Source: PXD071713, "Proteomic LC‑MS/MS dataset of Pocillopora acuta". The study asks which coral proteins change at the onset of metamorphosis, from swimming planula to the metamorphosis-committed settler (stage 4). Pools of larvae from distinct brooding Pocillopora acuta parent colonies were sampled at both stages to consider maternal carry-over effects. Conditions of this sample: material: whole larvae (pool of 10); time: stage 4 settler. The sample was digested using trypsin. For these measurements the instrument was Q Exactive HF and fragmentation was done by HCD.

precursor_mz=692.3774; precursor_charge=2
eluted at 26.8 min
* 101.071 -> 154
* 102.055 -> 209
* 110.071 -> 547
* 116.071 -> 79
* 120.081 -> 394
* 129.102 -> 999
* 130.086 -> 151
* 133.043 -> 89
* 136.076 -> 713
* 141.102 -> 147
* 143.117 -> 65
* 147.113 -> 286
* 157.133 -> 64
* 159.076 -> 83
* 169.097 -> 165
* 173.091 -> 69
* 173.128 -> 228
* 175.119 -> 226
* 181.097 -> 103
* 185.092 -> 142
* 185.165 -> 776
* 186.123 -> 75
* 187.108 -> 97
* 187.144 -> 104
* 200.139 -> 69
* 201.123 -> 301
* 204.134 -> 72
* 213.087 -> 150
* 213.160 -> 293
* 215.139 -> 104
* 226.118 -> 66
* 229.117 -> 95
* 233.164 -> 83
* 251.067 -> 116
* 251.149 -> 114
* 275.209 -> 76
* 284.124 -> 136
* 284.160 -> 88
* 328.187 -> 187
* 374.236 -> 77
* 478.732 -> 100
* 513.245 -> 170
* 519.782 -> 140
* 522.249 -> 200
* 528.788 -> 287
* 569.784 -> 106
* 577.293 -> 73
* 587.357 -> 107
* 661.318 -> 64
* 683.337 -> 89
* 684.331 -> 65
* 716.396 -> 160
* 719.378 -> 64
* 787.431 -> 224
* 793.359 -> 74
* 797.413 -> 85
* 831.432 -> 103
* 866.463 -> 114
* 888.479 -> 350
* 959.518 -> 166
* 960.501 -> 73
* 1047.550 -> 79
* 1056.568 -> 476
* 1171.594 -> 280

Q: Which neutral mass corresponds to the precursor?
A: The value is 1382.740 Da, the product of (m/z − 1.00728) and 2.

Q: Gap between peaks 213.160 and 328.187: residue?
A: Observed 115.027, residue mass 115.027, matched to aspartate (D).

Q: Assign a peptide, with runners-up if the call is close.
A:
1. VIDPATAENVNLK - 0.99

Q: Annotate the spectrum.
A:
* 102.055 = imm. E
* 129.102 = y1-H2O
* 130.086 = y1-NH3
* 147.113 = y1
* 185.165 = a2
* 213.160 = b2
* 284.124 = int(DPA)
* 328.187 = b3
* 374.236 = y3
* 519.782 = y10-H2O 2+
* 528.788 = y10 2+
* 577.293 = y11-H2O 2+
* 587.357 = y5
* 716.396 = y6
* 787.431 = y7
* 797.413 = b8
* 888.479 = y8
* 959.518 = y9
* 1056.568 = y10
* 1171.594 = y11

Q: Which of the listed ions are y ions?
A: y1, y3, y5, y6, y7, y8, y9, y10 and y11.

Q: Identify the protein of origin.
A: T-complex protein 1 subunit delta (pdam_00013440, A0A3M6TEX1, Pocillopora damicornis), residues 187 to 199; number of other genes with the same peptide: 1.

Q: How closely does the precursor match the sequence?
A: The computed m/z is 692.3775; the error is therefore -0.2 ppm.

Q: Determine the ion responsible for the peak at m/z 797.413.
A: m/z 797.413 = b8; the first 8 residues (VIDPATAE), charge 1+.